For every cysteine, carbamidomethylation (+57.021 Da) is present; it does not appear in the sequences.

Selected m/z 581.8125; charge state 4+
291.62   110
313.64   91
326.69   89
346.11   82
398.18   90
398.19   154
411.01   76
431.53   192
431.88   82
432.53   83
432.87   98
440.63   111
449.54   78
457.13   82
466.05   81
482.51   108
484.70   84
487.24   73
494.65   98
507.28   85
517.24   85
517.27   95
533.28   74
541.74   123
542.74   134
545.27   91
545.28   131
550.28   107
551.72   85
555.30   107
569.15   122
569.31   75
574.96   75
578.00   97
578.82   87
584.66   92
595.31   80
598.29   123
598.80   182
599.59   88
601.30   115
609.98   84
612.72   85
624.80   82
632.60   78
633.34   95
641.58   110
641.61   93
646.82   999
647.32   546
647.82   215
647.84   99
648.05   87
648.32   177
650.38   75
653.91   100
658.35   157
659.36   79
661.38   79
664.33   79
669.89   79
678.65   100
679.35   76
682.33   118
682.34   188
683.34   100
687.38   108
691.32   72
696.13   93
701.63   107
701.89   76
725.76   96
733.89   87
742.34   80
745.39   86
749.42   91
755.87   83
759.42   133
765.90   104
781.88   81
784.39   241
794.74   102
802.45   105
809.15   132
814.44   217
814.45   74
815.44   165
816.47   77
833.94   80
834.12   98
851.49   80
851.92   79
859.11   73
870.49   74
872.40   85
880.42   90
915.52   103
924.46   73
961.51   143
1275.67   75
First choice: LHFFLVGFAPLTSRGSQQYR (confidence 99%)
Formula: C109H162N30O27 | Theoretical neutral mass: 2323.2226 Da | Mass error: -0.7 ppm | Bond coverage: 8 of 19 | Measured neutral mass: 2323.221 Da | Order not shown by the fragments: L1-F3, L11-R20
Fragment annotation: 398.19 = b3; 545.28 = b4; 598.80 = y10++; 646.82 = y11++; 658.35 = b5; 659.36 = b5 M+1; 664.33 = y5-NH3; 682.34 = y12++; 755.87 = y13++; 784.39 = y14++; 814.44 = b7; 834.12 = y15++; 961.51 = b8; 1275.67 = y11-NH3

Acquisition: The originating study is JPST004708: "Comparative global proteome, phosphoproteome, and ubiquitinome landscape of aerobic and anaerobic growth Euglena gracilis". The origin of the sample is Euglena gracilis. The sample: strain: NIES-48; material: cells; treatment: anaerobic (sealed, dark, no shaking, 2 days); medium: nitrogen-free modified Cramer-Myers medium pH 3.5; extract: K-epsilon-GG ubiquitin remnant peptide enrichment; method: timsTOF HT, 60 min gradient, DDA. Proteins were digested with trypsin. Fragment m/z values are accurate only to about 0.5.